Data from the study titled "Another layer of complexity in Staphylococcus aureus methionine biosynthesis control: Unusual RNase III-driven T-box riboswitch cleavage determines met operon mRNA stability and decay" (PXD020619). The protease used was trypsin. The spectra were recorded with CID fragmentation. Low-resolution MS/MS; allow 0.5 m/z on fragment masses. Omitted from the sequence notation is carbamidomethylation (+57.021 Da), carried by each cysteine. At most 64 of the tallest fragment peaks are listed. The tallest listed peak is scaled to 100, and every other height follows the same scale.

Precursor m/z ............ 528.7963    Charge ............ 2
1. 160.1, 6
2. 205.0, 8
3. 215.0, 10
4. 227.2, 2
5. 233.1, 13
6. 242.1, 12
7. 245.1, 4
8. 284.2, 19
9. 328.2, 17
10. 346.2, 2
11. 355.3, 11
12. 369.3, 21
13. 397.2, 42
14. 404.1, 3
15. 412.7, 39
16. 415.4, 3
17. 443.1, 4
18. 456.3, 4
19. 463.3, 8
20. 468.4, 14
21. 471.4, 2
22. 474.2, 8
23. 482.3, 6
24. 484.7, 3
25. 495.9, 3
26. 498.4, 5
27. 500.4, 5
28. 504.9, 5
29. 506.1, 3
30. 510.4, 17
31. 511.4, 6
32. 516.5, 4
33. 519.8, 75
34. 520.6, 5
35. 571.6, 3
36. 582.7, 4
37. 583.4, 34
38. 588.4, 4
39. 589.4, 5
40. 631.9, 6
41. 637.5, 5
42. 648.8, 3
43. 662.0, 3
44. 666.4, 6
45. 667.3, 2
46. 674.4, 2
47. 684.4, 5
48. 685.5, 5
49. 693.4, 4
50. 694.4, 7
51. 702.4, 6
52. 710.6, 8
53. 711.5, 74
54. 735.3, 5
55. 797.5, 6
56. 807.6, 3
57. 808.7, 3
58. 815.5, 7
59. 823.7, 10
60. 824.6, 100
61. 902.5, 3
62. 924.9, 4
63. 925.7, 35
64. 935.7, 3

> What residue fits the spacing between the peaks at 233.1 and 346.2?
The spacing of 113.1 matches leucine or isoleucine (L/I), whose residue mass is 113.1.

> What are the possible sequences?
* MTIQDILSK[Label:13C(6)15N(2)], probability 0.99

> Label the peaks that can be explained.
205.0 = a2, 215.0 = b2-H2O, 233.1 = b2, 242.1 = y2, 328.2 = b3-H2O, 346.2 = b3, 355.3 = y3, 412.7 = y7^2, 456.3 = b4-H2O, 468.4 = y4, 474.2 = b4, 519.8 = precursor-H2O^2, 583.4 = y5, 589.4 = b5, 674.4 = a6, 684.4 = b6-H2O, 694.4 = y6-NH3, 702.4 = b6, 711.5 = y6, 797.5 = b7-H2O, 807.6 = y7-NH3, 815.5 = b7, 824.6 = y7, 902.5 = b8, 925.7 = y8